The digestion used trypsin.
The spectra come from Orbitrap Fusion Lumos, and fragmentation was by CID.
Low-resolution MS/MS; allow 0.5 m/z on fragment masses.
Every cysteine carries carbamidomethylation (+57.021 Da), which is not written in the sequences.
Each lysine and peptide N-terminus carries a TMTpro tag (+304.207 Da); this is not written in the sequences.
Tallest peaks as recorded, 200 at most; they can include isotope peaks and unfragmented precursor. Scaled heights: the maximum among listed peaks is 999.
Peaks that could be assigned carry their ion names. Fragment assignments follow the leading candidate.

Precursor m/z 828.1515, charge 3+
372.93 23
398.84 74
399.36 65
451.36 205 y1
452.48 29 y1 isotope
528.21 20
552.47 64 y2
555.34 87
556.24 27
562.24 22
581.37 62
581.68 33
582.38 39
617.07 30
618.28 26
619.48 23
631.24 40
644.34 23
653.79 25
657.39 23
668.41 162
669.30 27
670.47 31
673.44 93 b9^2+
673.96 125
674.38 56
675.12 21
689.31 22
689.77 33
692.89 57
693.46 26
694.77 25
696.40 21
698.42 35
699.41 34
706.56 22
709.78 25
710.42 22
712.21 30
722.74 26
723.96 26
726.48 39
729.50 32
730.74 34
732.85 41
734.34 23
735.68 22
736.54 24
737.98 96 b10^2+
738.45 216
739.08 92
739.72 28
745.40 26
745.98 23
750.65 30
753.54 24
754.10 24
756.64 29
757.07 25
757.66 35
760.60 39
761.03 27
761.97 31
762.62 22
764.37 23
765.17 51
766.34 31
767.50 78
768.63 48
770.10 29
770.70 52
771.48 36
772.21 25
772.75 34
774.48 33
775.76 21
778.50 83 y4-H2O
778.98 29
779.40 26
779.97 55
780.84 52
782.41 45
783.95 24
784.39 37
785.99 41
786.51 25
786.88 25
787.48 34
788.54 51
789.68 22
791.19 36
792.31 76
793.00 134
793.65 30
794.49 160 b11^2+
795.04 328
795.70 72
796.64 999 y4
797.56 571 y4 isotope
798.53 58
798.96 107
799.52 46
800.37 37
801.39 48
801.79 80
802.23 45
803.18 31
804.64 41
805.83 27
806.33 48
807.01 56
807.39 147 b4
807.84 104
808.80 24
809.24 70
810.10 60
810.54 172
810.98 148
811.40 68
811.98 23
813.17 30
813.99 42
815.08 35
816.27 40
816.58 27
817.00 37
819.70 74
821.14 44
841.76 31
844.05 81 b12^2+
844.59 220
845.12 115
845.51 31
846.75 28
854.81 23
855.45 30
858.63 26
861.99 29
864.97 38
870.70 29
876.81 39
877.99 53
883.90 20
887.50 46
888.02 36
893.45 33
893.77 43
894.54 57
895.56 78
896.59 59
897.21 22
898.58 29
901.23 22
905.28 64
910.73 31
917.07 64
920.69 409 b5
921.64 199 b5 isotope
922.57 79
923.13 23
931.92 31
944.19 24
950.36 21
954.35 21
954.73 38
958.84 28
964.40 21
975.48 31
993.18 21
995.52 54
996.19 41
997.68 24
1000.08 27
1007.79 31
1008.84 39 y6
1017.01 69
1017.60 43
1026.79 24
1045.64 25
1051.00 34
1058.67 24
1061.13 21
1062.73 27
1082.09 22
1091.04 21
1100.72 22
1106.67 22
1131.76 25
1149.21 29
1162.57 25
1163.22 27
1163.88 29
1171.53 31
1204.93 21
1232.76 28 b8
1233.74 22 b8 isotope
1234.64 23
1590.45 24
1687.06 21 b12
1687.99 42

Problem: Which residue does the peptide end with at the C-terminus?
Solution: The residue is lysine (K).

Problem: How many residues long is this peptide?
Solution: A total of 16 residues.

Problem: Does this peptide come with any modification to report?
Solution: No, there is none to report.

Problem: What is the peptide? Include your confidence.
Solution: LYPELPSQLELVPFTK
Conf.: near certain, 99%